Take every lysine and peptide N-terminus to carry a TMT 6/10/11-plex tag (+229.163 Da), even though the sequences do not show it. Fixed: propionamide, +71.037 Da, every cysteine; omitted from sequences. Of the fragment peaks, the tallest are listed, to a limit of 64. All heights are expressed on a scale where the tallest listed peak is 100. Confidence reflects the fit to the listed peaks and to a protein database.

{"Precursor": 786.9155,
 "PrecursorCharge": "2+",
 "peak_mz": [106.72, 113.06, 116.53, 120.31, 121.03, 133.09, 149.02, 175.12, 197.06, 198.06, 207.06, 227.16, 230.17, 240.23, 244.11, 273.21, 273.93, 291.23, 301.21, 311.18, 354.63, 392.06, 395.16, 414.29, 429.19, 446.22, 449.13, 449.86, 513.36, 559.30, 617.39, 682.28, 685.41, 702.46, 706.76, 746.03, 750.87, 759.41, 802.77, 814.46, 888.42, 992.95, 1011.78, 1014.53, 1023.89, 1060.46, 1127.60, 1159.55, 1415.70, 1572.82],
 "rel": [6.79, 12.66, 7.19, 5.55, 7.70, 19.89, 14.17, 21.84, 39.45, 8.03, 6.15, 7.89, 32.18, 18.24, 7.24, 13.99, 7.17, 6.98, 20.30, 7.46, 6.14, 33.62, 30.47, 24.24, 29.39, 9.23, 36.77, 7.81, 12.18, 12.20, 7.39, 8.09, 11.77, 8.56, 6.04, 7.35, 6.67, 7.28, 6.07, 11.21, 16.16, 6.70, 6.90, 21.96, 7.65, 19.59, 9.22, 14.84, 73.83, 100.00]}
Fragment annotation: y(1) +R at 175.12, y(3) +PC at 446.22, y(4) +L at 559.30, y(7) +EAE at 888.42, y(9) +GD at 1060.46, y(10) +V at 1159.55, b(1) +A at 301.21, b(2) +L at 414.29, b(3) +V at 513.36, b(5) +GD at 685.41, b(6) +E at 814.46, b(8) +AE at 1014.53, b(9) +L at 1127.60, y(3)-NH3 at 429.19, a(1) at 273.21, precursor at 1572.82, tag ion at 230.17
Leading candidate: ALVGDEAELPCR
Reliability: 99%
PTMs: only the fixed ones | Share of listed intensity explained: 46% | Bond coverage: 8 of 11 | Protein: Myelin-oligodendrocyte glycoprotein (Mog, Q61885) | Residues: 42-53 | Observed mass: 1571.816 Da | Stretches of unproven order: G4-D5, A7-E8, P10-C11

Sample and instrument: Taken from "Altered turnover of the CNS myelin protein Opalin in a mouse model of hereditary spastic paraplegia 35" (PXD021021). Source organism: Mus musculus. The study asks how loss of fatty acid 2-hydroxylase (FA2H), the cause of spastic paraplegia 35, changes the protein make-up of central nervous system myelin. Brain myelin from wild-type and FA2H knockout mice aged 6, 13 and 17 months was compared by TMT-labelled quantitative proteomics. Sample details: material: brain myelin; mixed conditions: wild type and FA2H knockout at 6, 13 and 17 months. The enzyme used for digestion was trypsin. The peptides were measured on LTQ Orbitrap Velos. Processing: isotope clusters collapsed and converted to charge 1; other peaks left as measured.